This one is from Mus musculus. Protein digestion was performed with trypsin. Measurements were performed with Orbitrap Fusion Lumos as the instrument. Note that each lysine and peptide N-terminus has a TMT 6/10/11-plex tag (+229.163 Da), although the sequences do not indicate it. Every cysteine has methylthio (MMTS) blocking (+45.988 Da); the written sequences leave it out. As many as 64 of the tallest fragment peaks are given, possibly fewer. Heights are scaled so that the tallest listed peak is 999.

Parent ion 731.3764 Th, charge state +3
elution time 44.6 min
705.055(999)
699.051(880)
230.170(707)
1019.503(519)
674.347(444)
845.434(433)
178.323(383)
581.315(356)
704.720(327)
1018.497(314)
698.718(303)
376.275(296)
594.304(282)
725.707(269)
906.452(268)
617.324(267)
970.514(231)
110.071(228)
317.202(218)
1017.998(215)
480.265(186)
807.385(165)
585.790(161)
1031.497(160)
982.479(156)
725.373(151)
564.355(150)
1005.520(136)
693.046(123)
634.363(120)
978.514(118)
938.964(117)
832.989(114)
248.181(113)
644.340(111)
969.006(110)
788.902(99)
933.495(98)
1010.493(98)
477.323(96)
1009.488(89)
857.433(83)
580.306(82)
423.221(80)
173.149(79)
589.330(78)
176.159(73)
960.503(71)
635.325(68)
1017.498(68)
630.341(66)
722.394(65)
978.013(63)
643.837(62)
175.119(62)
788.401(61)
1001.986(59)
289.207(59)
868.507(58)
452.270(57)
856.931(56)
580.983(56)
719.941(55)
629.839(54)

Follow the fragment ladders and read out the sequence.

The neutral mass calculated from the precursor m/z 731.3764 and charge 3+ is 2191.107 Da.

y series, read from the C-terminus, starting from water plus a proton (19.018):
y1 376.275: +357.257 = K(+229.16)
y2 477.323: +101.048 = T
y3 564.355: +87.032 = S
y4 807.385: +243.030 = Y(+79.97)
y5 906.452: +99.067 = V
y6 1005.520: +99.068 = V
What is left from the last y ion to MH+: 1186.59 = an open gap

We read the b series from the N-terminus, starting from a proton (1.007):
b1 317.202: +316.195 = S with the terminal +229.16
b2 480.265: +163.063 = Y
b3 617.324: +137.059 = H
b5 845.434: +228.110 = possibly D + L/I, or E + V, or M + P
b? 1031.497: +186.063 = possibly W, or A + D, or E + G

Across the two ladders, b 1031.497 to the complement of y 1005.520: 156.10 = R

Putting the steps together: SYH[gap 228.110][gap 186.063]RVVY(+79.97)STK. This is not a full sequence.

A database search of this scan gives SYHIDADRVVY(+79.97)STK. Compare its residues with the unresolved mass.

228.110: ID, 228.111 by calculation
186.063: AD, 186.064 by calculation
Its calculated mass is 2191.108 Da, and the precursor gives 2191.107.

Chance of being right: 99%
Explained peaks: {"tag ion": 230.170, "y9^2+": 674.347, "b5": 845.434, "y7^2+": 581.315, "p-H3PO4^3+": 698.718, "y1": 376.275, "b8^2+": 594.304, "p-NH3^3+": 725.707, "y5": 906.452, "b3": 617.324, "immonium H": 110.071, "b1": 317.202, "b2": 480.265, "y4": 807.385, "b8-NH3^2+": 585.790, "b7": 1031.497, "p-H2O^3+": 725.373, "y3": 564.355, "y6": 1005.520, "y11^2+ M+1": 788.902, "y2": 477.323, "y12^2+ M+1": 857.433, "b5^2+": 423.221, "a3": 589.330, "b9-NH3^2+": 635.325, "b9^2+": 643.837, "y11^2+": 788.401, "a1": 289.207, "a2": 452.270, "y12^2+": 856.931}